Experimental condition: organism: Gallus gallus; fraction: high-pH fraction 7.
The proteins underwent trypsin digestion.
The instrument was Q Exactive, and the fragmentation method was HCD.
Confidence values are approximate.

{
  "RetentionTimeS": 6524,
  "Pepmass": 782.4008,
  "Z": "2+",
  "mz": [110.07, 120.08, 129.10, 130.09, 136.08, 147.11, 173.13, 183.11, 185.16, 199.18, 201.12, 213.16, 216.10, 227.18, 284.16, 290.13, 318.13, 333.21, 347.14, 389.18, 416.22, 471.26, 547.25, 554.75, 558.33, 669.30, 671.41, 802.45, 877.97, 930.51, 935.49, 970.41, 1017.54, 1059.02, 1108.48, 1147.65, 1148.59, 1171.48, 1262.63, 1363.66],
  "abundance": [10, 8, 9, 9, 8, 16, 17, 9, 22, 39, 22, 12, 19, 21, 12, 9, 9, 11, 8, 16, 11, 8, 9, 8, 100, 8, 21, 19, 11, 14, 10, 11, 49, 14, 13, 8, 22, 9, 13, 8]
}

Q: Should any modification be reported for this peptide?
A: Yes, record oxidation on P10.

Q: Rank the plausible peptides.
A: VTTNMSQMLP(ox)QAVK, 90%; alternatively VTTNMSQM(ox)LPQAVK, 10%

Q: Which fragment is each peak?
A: 129.10 is y_1-H2O+; 130.09 is y_1-NH3+; 147.11 is y_1+; 173.13 is a_2+; 183.11 is b_2-H2O+; 201.12 is b_2+; 216.10 is int. TN; 284.16 is b_3-H2O+; 347.14 is int. TNM; 416.22 is b_4+; 547.25 is b_5+; 558.33 is y_5+; 671.41 is y_6+; 802.45 is y_7+; 930.51 is y_8+; 1017.54 is y_9+; 1148.59 is y_10+; 1262.63 is y_11+; 1363.66 is y_12+

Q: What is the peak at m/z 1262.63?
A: The m/z 1262.63 peak is y_11+, meaning the last 11 residues (NMSQMLPQAVK), charge 1+.